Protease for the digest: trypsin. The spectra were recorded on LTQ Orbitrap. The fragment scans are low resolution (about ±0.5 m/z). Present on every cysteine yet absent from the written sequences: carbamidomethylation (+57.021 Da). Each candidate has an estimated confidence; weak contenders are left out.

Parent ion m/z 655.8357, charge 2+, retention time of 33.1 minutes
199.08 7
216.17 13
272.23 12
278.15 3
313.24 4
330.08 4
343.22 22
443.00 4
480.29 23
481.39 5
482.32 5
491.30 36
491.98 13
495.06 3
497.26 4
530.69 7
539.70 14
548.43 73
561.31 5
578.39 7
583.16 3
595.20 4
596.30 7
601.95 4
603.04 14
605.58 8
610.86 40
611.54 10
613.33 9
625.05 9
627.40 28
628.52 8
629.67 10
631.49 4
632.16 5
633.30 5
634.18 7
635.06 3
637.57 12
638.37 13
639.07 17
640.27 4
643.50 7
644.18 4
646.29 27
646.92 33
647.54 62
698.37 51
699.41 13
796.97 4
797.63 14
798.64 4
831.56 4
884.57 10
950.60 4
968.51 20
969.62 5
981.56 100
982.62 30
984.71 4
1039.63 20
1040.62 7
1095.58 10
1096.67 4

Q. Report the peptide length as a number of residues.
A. 12 amino acid residues.

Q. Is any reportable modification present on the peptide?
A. Nope.

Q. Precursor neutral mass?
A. 1309.657 Da, from (m/z − 1.00728) × 2.

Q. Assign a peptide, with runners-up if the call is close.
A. TNNPSVAFHAPR - very high, 99%

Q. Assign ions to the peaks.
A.
981.56 → y9
548.43 → y10^2
698.37 → y6
491.30 → y9^2
646.92 → precursor-18^2
982.62 → y9 13C
627.40 → y5
480.29 → y4
343.22 → y3
1039.63 → b10
968.51 → b9
797.63 → y7
699.41 → y6 13C
216.17 → b2
272.23 → y2
884.57 → y8
1095.58 → y10
613.33 → b6
628.52 → y5 13C
605.58 → y11^2
596.30 → b6-17
1040.62 → b10 13C
199.08 → b2-17
481.39 → y4 13C
969.62 → b9 13C
330.08 → b3
950.60 → b9-18
497.26 → b5-17
831.56 → b8
1096.67 → y10 13C
798.64 → y7 13C
443.00 → y8^2
313.24 → b3-17

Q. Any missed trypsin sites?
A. There are none.

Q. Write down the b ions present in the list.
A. b2, b3, b6, b8, b9 and b10.